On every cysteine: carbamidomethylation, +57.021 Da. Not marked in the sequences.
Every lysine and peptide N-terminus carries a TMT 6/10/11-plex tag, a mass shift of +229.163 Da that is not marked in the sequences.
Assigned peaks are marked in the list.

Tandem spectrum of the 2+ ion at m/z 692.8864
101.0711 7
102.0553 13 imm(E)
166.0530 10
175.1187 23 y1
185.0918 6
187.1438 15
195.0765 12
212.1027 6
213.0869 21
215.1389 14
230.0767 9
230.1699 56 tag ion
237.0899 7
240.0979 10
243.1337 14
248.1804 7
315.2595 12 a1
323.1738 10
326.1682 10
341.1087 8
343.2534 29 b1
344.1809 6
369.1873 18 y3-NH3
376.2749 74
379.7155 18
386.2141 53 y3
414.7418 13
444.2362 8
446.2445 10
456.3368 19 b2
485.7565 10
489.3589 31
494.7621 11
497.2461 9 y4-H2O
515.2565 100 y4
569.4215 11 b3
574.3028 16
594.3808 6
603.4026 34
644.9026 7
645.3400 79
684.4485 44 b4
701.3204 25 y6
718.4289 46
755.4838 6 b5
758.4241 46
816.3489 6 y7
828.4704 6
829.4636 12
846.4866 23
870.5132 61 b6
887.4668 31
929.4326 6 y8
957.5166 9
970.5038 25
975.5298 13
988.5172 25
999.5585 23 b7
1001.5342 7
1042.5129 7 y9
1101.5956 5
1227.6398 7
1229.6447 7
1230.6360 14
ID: LLLDAN(+0.98)EPNR
Est. probability: 0.99
Molecular formula: C57[13C]4H102N15[15N]O20
Calculated mass: 1383.7561 Da
Explained intensity: 41%
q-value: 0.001
Precursor neutral mass: 1383.758 Da

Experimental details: The sample material stems from Oceanidesulfovibrio marinus. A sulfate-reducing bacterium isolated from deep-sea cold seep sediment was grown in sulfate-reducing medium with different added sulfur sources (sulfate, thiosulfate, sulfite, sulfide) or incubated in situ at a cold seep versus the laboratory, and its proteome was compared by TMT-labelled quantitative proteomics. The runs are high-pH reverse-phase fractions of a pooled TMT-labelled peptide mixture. Recorded for this sample: run type: fraction series; strain: CS1; material: cells. enzyme=trypsin. Spectra from Q Exactive Plus, fragmentation method HCD.